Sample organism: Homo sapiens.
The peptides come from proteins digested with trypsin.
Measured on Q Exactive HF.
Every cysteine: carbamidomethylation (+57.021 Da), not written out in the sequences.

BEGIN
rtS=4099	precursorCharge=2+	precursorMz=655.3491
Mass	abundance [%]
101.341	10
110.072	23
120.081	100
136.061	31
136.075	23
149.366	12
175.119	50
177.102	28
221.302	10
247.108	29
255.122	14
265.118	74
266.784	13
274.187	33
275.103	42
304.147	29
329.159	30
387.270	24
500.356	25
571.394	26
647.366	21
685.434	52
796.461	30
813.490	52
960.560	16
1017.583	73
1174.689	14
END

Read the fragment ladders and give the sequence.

In neutral form, the 2+ precursor at m/z 655.3491 has a mass of 1308.684 Da.

The y series is read from the C-terminus and starts from water plus a proton (19.018):
y1 175.119: +156.101 = R
y2 274.187: +99.068 = V
y3 387.270: +113.083 = L/I
y4 500.356: +113.086 = L/I
y5 571.394: +71.038 = A
y6 685.434: +114.040 = N
y7 813.490: +128.056 = Q
y8 960.560: +147.070 = F
y9 1017.583: +57.023 = G
How far from the last y ion to MH+? 292.11 = a gap, perhaps E + Y

The steps fix [292.11]GFQNALLVR, where a mass stands for residues that they leave open. Any L could be I.

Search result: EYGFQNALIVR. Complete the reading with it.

The gap of 292.11 is EY, calculated 292.106.
Peptide mass: 1308.683 Da (calculated).

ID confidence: high
Fragment ions: 120.081: Imm-F | 265.118: a2 | 1017.583: y9 | 685.434: y6 | 813.490: y7 | 175.119: y1 | 275.103: b2-H2O | 274.187: y2 | 796.461: y7-NH3 | 571.394: y5 | 500.356: y4 | 387.270: y3 | 136.075: Imm-Y | 960.560: y8